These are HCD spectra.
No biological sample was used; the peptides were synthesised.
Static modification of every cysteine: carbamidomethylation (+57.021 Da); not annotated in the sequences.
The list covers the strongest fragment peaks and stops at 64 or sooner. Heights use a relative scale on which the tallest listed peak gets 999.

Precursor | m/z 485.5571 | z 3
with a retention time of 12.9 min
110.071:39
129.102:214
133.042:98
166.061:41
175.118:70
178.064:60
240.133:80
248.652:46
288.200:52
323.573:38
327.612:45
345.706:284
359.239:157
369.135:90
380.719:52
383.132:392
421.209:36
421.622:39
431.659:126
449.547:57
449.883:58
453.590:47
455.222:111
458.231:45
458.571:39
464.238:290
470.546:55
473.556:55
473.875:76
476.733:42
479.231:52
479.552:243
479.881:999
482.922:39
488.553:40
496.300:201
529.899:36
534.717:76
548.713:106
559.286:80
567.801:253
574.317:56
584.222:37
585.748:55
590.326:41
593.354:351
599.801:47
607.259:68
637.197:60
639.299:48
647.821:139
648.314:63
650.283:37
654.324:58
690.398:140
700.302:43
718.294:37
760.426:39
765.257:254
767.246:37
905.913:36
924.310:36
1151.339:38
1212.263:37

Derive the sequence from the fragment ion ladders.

Since the precursor at m/z 485.5571 has charge 3+, its neutral mass is 1453.649 Da.

With water plus a proton (19.018) as the starting point, the y ladder from the C-terminus reads:
y1 175.118: +156.100 = R
y2 288.200: +113.082 = L/I
y3 359.239: +71.039 = A
y4 496.300: +137.061 = H
y5 593.354: +97.054 = P
y6 690.398: +97.044 = P
MH+ exceeds the last y ion by 764.26, corresponding to a gap of unknown composition

Start at 1.007 (a proton) and follow the b series from the N-terminus:
b? 637.197: +636.190 = a gap of unknown composition
b? 765.257: +128.060 = Q

So far the sequence reads <636.190>QPPHALR, with masses in place of the unread parts. Read L as L or I.

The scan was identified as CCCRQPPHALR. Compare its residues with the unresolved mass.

636.190: C[Carbamidomethyl]C[Carbamidomethyl]C[Carbamidomethyl]R, 636.193 by calculation
The peptide's calculated mass is 1453.649 Da.

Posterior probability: 0.99
What each peak is:
m/z 110.071: immonium H
m/z 133.042: a(1)
m/z 175.118: y(1)
m/z 248.652: y(4)++
m/z 288.200: y(2)
m/z 345.706: y(6)++
m/z 359.239: y(3)
m/z 383.132: b(5)++
m/z 431.659: b(6)++
m/z 479.552: precursor-H2O+++
m/z 479.881: precursor-NH3+++
m/z 496.300: y(4)
m/z 548.713: b(8)++
m/z 559.286: y(9)-NH3++
m/z 567.801: y(9)++
m/z 593.354: y(5)
m/z 637.197: b(4)
m/z 639.299: y(10)-NH3++
m/z 647.821: y(10)++
m/z 690.398: y(6)
m/z 765.257: b(5)